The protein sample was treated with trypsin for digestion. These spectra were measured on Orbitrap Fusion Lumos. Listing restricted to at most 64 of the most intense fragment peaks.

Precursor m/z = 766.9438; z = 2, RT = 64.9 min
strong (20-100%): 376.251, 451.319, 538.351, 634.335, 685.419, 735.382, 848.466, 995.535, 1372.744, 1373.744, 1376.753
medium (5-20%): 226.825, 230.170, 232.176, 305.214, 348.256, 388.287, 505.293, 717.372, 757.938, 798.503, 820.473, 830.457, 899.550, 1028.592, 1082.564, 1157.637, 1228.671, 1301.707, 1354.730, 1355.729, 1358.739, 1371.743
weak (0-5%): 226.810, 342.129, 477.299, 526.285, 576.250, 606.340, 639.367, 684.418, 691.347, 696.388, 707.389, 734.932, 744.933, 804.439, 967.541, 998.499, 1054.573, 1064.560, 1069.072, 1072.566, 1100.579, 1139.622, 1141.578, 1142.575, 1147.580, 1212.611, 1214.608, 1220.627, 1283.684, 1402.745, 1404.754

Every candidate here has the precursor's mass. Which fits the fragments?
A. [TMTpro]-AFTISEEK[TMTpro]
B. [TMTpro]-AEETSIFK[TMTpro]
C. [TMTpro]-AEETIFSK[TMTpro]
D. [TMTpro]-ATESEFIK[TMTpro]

Final answer: C, [TMTpro]-AEETIFSK[TMTpro].

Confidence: almost certain, 99%
Peak labels:
  305.214 whole tag
  348.256 a1
  376.251 b1
  451.319 y1
  477.299 a2
  505.293 b2
  538.351 y2
  606.340 a3
  634.335 b3
  685.419 y3
  707.389 a4
  717.372 b4-H2O
  735.382 b4
  757.938 precursor-H2O^2
  798.503 y4
  820.473 a5
  830.457 b5-H2O
  848.466 b5
  899.550 y5
  967.541 a6
  995.535 b6
  1028.592 y6
  1054.573 a7
  1064.560 b7-H2O
  1082.564 b7
  1139.622 y7-H2O
  1157.637 y7